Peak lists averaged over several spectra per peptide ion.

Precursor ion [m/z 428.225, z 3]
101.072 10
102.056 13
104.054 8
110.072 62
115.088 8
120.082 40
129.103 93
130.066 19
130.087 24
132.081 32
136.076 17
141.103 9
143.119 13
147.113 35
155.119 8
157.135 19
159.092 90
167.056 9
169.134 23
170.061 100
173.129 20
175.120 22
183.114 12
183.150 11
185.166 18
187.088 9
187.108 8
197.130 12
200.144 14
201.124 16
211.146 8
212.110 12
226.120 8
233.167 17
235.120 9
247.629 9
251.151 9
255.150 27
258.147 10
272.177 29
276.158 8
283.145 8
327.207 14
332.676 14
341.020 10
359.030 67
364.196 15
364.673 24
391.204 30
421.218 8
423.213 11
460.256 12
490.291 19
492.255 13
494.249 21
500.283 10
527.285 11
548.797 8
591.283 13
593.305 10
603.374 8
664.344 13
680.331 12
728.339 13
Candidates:
- WLAAIHAEPM[Oxidation]K: secure
Molecular formula: C59H91N15O15S; Calculated mass: 1281.6540 Da; Matched intensity: 41%; Cleavages seen: 7 of 10; Protein match: Protein translocase subunit SecD (secD, P0AG90); Protein positions: 112-122; Species: Escherichia coli; Order taken from the database: A7-E8, P9-M10
Peak identities:
147.11: y1
391.20: y3
591.28: y5
728.34: y6
364.67: y6^2+
421.22: y7^2+
492.26: y9^2+
548.80: y10^2+
129.10: y1-18
130.09: y1-17
327.21: y3-64
527.29: y5-64
664.34: y6-64
332.68: y6-64^2+
460.26: y9-64^2+
272.18: a2
102.06: Imm-E
104.05: Imm-M
110.07: Imm-H
159.09: Imm-W

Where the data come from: The analysed material came from Escherichia coli. Peptides were fragmented with HCD.